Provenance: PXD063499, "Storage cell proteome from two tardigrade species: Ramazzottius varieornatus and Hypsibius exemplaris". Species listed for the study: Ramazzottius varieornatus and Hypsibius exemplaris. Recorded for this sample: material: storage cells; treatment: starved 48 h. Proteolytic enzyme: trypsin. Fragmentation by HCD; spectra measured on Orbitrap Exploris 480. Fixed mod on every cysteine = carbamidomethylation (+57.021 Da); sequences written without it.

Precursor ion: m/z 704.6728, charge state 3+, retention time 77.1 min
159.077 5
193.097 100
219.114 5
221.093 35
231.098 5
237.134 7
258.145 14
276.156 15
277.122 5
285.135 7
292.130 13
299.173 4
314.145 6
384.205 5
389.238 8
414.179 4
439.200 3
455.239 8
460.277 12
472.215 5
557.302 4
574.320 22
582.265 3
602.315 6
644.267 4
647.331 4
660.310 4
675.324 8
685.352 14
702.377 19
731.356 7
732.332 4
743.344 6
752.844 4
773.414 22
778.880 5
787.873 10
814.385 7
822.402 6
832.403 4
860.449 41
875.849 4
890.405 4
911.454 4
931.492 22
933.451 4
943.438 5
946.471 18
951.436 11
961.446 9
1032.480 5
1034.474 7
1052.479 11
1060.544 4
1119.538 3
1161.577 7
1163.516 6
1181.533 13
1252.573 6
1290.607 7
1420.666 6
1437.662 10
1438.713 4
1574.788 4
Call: GYAFVHFETEASAQNAIEK
Probability: 0.99
Modified residues: none | Calculated mass: 2110.9960 Da | Error: +0.3 ppm | Intensity explained: 84% | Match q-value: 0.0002 | Protein's organism: Ramazzottius varieornatus | Precursor neutral mass: 2110.997 Da
Interpreted peaks: 276.156 -> y2, 389.238 -> y3, 460.277 -> y4, 574.320 -> y5, 702.377 -> y6, 773.414 -> y7, 860.449 -> y8, 931.492 -> y9, 1060.544 -> y10, 1161.577 -> y11, 1290.607 -> y12, 1437.662 -> y13, 787.873 -> y14^2, 946.471 -> y17^2, 221.093 -> b2, 292.130 -> b3, 439.200 -> b4, 675.324 -> b6, 822.402 -> b7, 951.436 -> b8, 1052.479 -> b9, 1181.533 -> b10, 1252.573 -> b11, 258.145 -> y2-H2O, 557.302 -> y5-NH3, 685.352 -> y6-NH3, 1420.666 -> y13-NH3, 778.880 -> y14-H2O^2, 1034.474 -> b9-H2O, 1163.516 -> b10-H2O, 582.265 -> b10-H2O^2, 193.097 -> a2, 647.331 -> a6, 159.077 -> AS internal, 219.114 -> AF internal, 231.098 -> ET internal, 237.134 -> VH internal, 285.135 -> HF internal, 299.173 -> NAI internal, 314.145 -> AQN internal, 384.205 -> FVH internal, 414.179 -> HFE internal, 455.239 -> AFVH internal